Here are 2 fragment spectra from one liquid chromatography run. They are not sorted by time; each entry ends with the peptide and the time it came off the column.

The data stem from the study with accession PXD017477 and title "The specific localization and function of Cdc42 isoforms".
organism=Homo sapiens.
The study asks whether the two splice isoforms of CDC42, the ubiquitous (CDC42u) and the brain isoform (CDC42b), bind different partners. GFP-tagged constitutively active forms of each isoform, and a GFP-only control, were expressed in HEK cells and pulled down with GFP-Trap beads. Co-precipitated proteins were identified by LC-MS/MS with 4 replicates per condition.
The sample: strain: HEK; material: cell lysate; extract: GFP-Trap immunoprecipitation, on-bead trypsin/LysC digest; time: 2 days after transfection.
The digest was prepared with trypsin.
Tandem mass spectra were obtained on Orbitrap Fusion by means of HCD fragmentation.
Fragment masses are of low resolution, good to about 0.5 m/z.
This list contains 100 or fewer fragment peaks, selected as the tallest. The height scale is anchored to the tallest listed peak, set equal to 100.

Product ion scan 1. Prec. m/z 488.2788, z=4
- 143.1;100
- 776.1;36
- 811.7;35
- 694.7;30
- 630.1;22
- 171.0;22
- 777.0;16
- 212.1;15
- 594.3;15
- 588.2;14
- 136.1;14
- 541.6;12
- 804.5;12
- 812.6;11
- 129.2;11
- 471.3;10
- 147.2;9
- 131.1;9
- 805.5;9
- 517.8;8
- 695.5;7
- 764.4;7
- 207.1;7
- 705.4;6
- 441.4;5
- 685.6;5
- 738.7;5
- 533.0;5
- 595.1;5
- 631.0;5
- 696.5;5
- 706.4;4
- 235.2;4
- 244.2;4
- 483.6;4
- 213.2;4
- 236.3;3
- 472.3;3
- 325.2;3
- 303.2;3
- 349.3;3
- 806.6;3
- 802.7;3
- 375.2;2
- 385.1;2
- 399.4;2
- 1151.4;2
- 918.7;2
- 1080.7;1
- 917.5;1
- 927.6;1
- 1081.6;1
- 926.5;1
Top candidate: GIGTAYEGHVRIPKPAGVK
P(correct): 0.99
Labelled peaks: {"y1-H2O": 129.2, "Y immonium": 136.1, "a2": 143.1, "y1": 147.2, "b2": 171.0, "y3": 303.2, "y5": 471.3, "y5 13C": 472.3, "y9 2+": 483.6, "y14 3+": 517.8, "y10 2+": 533.0, "y15 3+": 541.6, "y17-H2O 3+": 588.2, "y17 3+": 594.3, "y12 2+": 630.1, "y13-H2O 2+": 685.6, "y13 2+": 694.7, "y14 2+": 776.1, "y15-H2O 2+": 802.7, "y15 2+": 811.7}
Elution time: 21.1 minutes

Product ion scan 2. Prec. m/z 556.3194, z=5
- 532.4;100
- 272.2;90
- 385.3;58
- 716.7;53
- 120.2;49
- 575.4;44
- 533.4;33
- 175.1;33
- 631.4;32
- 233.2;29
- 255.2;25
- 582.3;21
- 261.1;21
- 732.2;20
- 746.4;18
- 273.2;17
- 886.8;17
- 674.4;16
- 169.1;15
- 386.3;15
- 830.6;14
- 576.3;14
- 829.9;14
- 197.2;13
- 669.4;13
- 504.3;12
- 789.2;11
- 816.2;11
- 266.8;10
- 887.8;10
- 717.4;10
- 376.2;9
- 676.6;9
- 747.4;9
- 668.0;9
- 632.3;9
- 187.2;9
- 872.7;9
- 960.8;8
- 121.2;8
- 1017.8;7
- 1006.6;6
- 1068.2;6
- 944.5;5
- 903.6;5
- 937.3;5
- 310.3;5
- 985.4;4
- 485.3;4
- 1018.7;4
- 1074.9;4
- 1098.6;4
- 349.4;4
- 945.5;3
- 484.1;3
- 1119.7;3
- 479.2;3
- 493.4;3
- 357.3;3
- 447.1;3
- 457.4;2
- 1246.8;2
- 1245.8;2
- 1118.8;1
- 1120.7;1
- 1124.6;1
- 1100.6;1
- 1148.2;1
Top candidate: RLSFAVPFREMKPVIFLDVFLPR
P(correct): 0.99
Labelled peaks: {"F immonium": 120.2, "y1": 175.1, "y2-NH3": 255.2, "y4 2+": 266.8, "y2": 272.2, "b3": 357.3, "y3": 385.3, "b4": 504.3, "y4": 532.4, "y4 13C": 533.4, "b5": 575.4, "b5 13C": 576.3, "y5": 631.4, "y5 13C": 632.3, "b11 2+": 668.0, "b6": 674.4, "b18 3+": 716.7, "b12 2+": 732.2, "y6": 746.4, "y6 13C": 747.4, "b14 2+": 829.9, "b15 2+": 886.8, "y8": 1006.6, "y9": 1119.7, "y9 13C": 1120.7}
Elution time: 102.9 minutes